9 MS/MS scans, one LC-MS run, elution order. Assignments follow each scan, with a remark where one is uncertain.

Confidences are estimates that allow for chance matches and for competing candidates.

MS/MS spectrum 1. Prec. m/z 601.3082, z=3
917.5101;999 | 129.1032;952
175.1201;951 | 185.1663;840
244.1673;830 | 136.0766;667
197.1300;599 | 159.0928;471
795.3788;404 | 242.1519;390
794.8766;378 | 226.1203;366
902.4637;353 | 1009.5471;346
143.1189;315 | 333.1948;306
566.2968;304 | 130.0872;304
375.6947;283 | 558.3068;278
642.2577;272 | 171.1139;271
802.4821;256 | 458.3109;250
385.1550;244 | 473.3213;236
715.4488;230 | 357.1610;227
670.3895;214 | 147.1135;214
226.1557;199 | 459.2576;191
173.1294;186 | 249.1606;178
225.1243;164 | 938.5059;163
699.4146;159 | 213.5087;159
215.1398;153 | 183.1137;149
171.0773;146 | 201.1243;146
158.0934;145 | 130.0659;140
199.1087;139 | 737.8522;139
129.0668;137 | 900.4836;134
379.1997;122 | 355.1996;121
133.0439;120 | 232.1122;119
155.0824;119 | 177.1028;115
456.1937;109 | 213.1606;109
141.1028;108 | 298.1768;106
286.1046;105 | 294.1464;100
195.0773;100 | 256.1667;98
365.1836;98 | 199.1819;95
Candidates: {"LVTDC(cam)VAAM(cam)NPDAVLR": "speculative, 20%", "(cam)-LVTDC(cam)VAAMNPDAVLR": "speculative, 15%"}
Same sequence; the site is what is uncertain.
Fragment matches (best match): 175.1201 is y1 | 185.1663 is a2 | 795.3788 is y14²⁺ | 458.3109 is y4 | 670.3895 is y6 | 158.0934 is y1-NH3 | 133.0439 is C(cam) immonium | 213.1606 is b2

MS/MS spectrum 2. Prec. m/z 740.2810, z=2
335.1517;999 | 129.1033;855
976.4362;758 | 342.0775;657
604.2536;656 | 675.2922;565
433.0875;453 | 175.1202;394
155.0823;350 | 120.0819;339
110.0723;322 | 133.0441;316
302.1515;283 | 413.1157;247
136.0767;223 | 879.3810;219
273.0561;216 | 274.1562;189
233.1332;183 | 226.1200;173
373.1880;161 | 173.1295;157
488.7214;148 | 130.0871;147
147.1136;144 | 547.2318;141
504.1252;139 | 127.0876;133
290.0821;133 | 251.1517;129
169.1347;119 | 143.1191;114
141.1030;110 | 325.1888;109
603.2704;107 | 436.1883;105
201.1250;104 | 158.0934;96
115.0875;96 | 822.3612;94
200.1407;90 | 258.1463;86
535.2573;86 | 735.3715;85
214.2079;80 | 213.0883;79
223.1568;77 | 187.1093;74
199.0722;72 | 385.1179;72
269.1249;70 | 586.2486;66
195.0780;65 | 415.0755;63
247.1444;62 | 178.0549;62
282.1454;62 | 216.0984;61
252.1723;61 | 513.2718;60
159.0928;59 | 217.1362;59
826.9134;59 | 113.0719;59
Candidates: {"C(pyrocam)EC(cam)APGFAGPDC(cam)R": "fair, 75%"}
Fragment matches: 335.1517 is y2 | 976.4362 is y9 | 604.2536 is y5 | 675.2922 is y6 | 433.0875 is b3 | 175.1202 is y1 | 155.0823 is int. PG | 120.0819 is F immonium | 133.0441 is C(cam) immonium | 302.1515 is int. PGF | 879.3810 is y8 | 273.0561 is b2 | 226.1200 is int. APG | 373.1880 is int. APGF | 488.7214 is y9²⁺ | 547.2318 is y4 | 504.1252 is b4 | 127.0876 is int. PG-CO | 290.0821 is int. EC(cam) | 158.0934 is y1-NH3 | 822.3612 is y7 | 213.0883 is int. PD | 586.2486 is y5-H2O | 415.0755 is b3-H2O

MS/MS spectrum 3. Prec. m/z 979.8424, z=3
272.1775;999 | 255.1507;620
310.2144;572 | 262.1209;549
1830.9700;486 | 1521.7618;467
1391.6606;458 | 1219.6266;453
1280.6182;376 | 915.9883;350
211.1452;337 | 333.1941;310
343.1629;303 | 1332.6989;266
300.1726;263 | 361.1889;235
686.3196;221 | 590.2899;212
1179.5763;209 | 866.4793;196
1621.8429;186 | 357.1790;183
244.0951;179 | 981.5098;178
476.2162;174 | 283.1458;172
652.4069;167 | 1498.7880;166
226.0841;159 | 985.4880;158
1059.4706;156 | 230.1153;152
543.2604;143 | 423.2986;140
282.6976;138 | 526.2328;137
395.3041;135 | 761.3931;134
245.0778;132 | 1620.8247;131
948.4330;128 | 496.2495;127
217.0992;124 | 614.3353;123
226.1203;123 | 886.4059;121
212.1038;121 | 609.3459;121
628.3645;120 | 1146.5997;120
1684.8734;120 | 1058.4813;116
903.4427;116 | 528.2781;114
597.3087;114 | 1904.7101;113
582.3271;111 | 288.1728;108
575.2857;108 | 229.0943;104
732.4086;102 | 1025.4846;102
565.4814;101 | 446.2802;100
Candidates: not identified

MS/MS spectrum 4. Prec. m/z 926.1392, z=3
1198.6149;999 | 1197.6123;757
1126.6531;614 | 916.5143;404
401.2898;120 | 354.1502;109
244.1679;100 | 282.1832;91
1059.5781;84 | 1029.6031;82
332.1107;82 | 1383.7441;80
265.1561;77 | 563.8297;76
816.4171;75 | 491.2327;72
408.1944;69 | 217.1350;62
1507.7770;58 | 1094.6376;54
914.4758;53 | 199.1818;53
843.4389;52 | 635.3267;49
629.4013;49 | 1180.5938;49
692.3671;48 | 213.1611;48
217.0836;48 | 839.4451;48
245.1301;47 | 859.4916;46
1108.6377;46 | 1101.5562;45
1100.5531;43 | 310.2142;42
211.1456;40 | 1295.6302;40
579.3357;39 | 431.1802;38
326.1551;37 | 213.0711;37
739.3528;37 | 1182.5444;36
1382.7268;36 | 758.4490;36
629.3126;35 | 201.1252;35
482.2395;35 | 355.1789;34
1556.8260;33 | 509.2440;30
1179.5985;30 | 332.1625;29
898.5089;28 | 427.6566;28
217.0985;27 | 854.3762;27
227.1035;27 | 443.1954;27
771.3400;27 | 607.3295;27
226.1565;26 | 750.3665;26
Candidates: {"FSEPFYTFTVSEDVPIGTEIDLIR as its M+1 isotope": "good, 90%"}
Modified residues: none; Share of listed intensity explained: 51%; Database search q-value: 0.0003
Fragment matches: 1197.6123 is y21-H2O²⁺ | 1126.6531 is y10 | 916.5143 is y8 | 401.2898 is y3 | 1029.6031 is y9 | 332.1107 is int. SED | 563.8297 is y10²⁺ | 408.1944 is int. PFY | 217.1350 is int. PF-CO | 629.4013 is y5 | 217.0836 is int. SE | 245.1301 is int. PF | 859.4916 is y7 | 1108.6377 is y10-H2O | 310.2142 is int. VPI | 211.1456 is int. PI | 431.1802 is int. VSED | 758.4490 is y6 | 201.1252 is int. TV | 1556.8260 is y14 | 509.2440 is int. PFYT | 898.5089 is y8-H2O | 217.0985 is b2-H2O | 854.3762 is b7-H2O | 227.1035 is int. EP | 443.1954 is b4-H2O | 771.3400 is b6

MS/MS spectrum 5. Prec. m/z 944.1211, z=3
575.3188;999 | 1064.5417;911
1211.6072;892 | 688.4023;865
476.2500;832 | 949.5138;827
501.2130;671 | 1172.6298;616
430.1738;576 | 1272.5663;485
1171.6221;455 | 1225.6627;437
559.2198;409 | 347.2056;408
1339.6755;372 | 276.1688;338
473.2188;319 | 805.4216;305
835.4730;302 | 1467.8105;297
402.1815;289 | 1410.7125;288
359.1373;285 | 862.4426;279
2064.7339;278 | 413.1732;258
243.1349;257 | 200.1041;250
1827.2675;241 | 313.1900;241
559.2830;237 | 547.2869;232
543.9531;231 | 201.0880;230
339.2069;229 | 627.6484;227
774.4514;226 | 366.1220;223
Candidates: {"N(deam)GWAAIGTHSFEFAQFDNFLVEATR as its M+1 isotope": "good, 90%"}
Modified residues: deamidation on N1; Share of listed intensity explained: 66%
Fragment matches: 575.3188 is y5 | 1064.5417 is y9 | 1211.6072 is y10 | 688.4023 is y6 | 476.2500 is y4 | 949.5138 is y8 | 501.2130 is b5 | 430.1738 is b4 | 1272.5663 is b12 | 347.2056 is y3 | 1339.6755 is y11 | 276.1688 is y2 | 473.2188 is a5 | 835.4730 is y7 | 402.1815 is a4 | 1410.7125 is y12 | 359.1373 is b3 | 200.1041 is int. AQ | 313.1900 is int. AAIG | 201.0880 is int. EA

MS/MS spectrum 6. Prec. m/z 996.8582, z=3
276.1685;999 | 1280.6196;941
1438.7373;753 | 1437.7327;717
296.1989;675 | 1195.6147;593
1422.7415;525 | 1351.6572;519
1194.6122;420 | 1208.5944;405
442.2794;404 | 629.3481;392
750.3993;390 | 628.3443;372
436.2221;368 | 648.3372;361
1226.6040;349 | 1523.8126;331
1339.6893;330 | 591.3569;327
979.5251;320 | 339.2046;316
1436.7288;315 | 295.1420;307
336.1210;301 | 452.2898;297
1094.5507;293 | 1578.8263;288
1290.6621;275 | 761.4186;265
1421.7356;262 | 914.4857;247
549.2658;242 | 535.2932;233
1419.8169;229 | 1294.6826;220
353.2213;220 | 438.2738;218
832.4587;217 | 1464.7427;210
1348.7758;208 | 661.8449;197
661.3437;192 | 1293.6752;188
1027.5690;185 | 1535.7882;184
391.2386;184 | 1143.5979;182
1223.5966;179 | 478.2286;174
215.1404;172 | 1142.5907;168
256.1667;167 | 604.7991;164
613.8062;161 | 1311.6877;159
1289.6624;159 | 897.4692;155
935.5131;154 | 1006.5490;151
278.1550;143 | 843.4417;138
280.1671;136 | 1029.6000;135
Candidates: {"(fo)-EEQTPQNKITVVGVGAVGM(ox)AC(cam)AISILMK": "speculative, 25%", "EEQTP(ox)QNKIT(fo)VVGVGAVGMAC(cam)AISILMK": "speculative, 10%"}
Same sequence; the site is what is uncertain.
Fragment matches (best match): 1438.7373 is y14 M+1 | 1437.7327 is y14 | 591.3569 is y5 | 1290.6621 is b25-H2O²⁺ | 391.2386 is y3 | 935.5131 is y8 | 1006.5490 is y9 | 278.1550 is y2

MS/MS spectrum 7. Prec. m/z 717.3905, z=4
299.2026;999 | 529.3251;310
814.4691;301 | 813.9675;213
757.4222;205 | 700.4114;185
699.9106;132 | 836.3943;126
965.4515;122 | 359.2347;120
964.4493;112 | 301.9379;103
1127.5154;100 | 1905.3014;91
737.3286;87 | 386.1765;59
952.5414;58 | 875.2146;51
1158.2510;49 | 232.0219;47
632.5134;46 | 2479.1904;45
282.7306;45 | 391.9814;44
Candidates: {"N(deam)DIQHAGVQYILDSVISALLADPTRR": "fair, 75%", "NDIQ(deam)HAGVQYILDSVISALLADPTRR": "speculative, 5%"}
Same sequence; the site is what is uncertain.
Fragment matches (best match): 529.3251 is y4 | 814.4691 is y15²⁺ M+1 | 813.9675 is y15²⁺ | 757.4222 is y14²⁺ | 700.4114 is y13²⁺ M+1 | 699.9106 is y13²⁺ | 836.3943 is b8 | 965.4515 is b9 M+1 | 964.4493 is b9 | 1127.5154 is b10 | 737.3286 is b7

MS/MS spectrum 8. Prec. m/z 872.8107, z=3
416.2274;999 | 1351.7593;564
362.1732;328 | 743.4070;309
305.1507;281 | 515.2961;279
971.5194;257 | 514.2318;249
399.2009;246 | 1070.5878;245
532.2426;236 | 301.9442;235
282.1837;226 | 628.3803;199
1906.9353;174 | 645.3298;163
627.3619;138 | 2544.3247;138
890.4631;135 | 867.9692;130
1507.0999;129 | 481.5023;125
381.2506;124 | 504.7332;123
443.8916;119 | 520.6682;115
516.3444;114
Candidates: {"(fo)-LYGSTLNIDLFPALVVEDLVPGSR": "tentative, 40%"}
Fragment matches: 416.2274 is y4 | 1351.7593 is y13 | 362.1732 is b3 | 743.4070 is y7 | 305.1507 is b2 | 515.2961 is y5 | 971.5194 is y9 | 399.2009 is y4-NH3 | 1070.5878 is y10 | 532.2426 is b5-H2O | 282.1837 is int. PAL | 628.3803 is y6 | 645.3298 is b6-H2O | 890.4631 is b8 | 381.2506 is int. PALV

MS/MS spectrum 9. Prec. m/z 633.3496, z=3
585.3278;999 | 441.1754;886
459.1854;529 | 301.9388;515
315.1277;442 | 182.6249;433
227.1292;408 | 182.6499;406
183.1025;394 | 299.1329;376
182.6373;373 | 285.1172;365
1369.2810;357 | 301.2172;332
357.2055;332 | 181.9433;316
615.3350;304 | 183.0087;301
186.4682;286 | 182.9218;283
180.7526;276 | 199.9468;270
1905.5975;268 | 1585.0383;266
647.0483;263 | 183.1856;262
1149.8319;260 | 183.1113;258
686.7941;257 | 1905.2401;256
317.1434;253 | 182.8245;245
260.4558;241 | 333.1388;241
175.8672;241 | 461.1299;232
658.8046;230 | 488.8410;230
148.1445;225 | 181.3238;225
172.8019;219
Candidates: {"MTPEQLAIKNVGKQDPK as its M+1 isotope": "speculative, 30%", "DIKLENLM(ox)LDKDGHIK": "speculative, 10%"}
Different peptides fit this precursor.
Fragment matches (best match): 441.1754 is b4-H2O | 459.1854 is b4 | 615.3350 is y5

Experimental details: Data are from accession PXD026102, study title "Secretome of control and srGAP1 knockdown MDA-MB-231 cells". The sample analysed here came from Homo sapiens. Conditioned medium collected after 48 h, concentrated and buffer-exchanged, then TCA/acetone precipitated, reduced, alkylated and trypsin digested, with C18 desalting; nanoLC C18 120-min gradient, Q Exactive HF, data-dependent top-20 HCD. Sample conditions: strain: MDA-MB-231; material: conditioned medium (secretome); health: breast cancer; time: 48 h conditioning. Protease for the digest: trypsin. Measured on Q Exactive HF.